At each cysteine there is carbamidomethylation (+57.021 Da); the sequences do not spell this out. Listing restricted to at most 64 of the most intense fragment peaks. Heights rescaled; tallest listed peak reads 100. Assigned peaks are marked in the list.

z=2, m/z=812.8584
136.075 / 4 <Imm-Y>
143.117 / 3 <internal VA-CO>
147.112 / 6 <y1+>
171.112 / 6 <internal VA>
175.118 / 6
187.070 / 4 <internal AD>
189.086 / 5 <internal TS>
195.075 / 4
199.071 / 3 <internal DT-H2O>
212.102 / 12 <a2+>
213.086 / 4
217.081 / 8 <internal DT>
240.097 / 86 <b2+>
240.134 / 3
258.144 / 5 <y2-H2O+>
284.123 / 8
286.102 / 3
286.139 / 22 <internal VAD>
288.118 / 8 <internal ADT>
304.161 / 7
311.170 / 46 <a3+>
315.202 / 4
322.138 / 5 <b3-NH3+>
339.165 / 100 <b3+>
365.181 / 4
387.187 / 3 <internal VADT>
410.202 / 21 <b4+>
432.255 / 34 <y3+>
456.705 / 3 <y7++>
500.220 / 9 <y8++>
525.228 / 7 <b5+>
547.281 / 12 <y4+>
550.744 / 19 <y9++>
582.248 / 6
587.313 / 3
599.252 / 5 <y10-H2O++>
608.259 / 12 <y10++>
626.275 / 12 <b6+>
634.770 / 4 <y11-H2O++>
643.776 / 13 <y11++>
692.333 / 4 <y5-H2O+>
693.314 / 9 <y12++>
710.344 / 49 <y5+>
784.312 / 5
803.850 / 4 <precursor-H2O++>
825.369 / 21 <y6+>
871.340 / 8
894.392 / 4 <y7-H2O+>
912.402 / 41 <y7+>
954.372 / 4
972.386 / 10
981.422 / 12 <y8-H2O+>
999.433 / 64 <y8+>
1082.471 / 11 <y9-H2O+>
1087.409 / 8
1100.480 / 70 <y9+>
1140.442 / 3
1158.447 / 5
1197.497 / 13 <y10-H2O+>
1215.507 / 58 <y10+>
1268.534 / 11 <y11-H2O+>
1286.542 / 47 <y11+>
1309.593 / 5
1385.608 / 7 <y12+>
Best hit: [Gln->pyro-Glu]-QQVADTSSDYDREK
Conf.: 99%
Not ruled out: none found
Elemental formula: C66H101N19O29
Mass error: +0.6 ppm
Matched intensity: 90%
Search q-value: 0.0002
Measured neutral mass: 1623.702 Da

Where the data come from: Digestion enzyme: trypsin. Instrument and fragmentation method: Orbitrap Fusion Lumos, HCD.